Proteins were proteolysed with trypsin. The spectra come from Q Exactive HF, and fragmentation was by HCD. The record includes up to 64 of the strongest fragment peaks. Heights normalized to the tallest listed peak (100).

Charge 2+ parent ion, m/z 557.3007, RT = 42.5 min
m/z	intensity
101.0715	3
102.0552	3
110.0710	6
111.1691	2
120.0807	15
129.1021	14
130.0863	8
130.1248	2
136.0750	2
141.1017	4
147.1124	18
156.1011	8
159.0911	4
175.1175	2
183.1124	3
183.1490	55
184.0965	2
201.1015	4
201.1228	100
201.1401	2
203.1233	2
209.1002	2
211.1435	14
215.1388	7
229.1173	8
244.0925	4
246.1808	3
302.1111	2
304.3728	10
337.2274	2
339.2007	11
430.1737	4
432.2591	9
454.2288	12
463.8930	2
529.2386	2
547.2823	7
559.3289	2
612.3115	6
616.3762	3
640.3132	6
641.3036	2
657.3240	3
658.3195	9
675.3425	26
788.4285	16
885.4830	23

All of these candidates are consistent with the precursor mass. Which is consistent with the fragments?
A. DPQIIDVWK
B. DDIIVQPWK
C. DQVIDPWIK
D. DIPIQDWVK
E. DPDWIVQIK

Option: D; peptide: DIPIQDWVK.

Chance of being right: 0.99
Fragment matches: Q immonium 101.0715, y1-H2O 129.1021, y1-NH3 130.0863, y1 147.1124, W immonium 159.0911, internal IP-CO 183.1490, a2 201.1228, internal IP 211.1435, b2 229.1173, internal QD 244.0925, y2 246.1808, internal DW 302.1111, internal PIQ 339.2007, internal QDW 430.1737, y3 432.2591, internal PIQD 454.2288, internal QDWV 529.2386, y4 547.2823, y5-NH3 658.3195, y5 675.3425, y6 788.4285, y7 885.4830